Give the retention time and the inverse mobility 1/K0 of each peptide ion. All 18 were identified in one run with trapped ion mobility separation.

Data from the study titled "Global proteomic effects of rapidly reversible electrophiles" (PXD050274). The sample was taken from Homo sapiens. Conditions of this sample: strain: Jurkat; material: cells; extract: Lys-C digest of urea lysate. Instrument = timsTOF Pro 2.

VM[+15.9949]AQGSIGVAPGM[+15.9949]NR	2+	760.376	26.7	1.014
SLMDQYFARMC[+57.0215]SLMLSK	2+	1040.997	48.1	1.229
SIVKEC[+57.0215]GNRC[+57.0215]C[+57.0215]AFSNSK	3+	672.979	17.5	0.884
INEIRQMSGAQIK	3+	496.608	22.9	0.791
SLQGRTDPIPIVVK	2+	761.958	29.9	1.042
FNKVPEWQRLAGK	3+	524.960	26.7	0.791
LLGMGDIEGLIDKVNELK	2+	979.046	50.1	1.167
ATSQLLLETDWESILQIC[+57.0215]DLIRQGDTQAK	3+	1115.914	54.2	1.212
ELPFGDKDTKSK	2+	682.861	19.8	0.973
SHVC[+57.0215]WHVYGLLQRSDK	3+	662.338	28.3	0.924
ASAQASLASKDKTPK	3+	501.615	13.8	0.803
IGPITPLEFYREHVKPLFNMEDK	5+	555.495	43.8	0.827
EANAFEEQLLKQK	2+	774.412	29.7	1.071
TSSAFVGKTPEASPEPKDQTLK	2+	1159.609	21.9	1.252
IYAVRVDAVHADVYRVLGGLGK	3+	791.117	38.4	1.030
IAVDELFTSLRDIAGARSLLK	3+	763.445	48.6	1.024
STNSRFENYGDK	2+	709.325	17.1	0.982
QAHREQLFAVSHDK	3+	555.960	17.7	0.841